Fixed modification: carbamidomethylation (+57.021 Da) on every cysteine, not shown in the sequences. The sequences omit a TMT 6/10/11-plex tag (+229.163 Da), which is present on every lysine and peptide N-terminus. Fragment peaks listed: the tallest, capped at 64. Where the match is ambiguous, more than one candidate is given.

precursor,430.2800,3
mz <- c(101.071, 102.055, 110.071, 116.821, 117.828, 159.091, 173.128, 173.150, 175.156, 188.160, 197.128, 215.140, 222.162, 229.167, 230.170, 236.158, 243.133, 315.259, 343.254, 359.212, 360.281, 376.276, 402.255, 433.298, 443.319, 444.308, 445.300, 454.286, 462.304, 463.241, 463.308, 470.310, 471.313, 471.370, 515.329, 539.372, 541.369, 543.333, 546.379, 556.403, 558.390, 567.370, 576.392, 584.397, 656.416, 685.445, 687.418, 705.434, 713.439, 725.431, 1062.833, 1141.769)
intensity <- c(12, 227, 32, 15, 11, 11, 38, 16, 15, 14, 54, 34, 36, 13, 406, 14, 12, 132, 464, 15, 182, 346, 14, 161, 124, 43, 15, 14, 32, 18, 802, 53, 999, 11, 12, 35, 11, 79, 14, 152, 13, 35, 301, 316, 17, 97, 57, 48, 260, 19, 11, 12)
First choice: LQLELSK (prob. 99%)
Modified residues: only the fixed ones; Precursor mass error: +1.1 ppm; Intensity explained: 83%; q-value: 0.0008; Order not fixed by the main ion series: none
Peak assignments: 101.071 is imm. Q, 102.055 is imm. E, 215.140 is internal-LE-CO, 230.170 is cleaved tag, 243.133 is internal-LE, 315.259 is a1, 343.254 is b1, 376.276 is y1, 443.319 is a2, 445.300 is y2-H2O, 454.286 is b2-NH3, 463.308 is y2, 471.313 is b2, 556.403 is a3, 567.370 is b3-NH3, 576.392 is y3, 584.397 is b3, 685.445 is a4, 687.418 is y4-H2O, 705.434 is y4, 713.439 is b4

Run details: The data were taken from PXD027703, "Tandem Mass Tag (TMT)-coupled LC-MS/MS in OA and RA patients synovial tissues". Material from Homo sapiens was analysed. Sample conditions: run type: fraction series; material: synovial tissue; mixed groups: rheumatoid arthritis pools and osteoarthritis pools; extract: high pH reversed-phase peptide fraction. The enzyme used for digestion was trypsin. MS/MS on Q Exactive, fragmentation by HCD.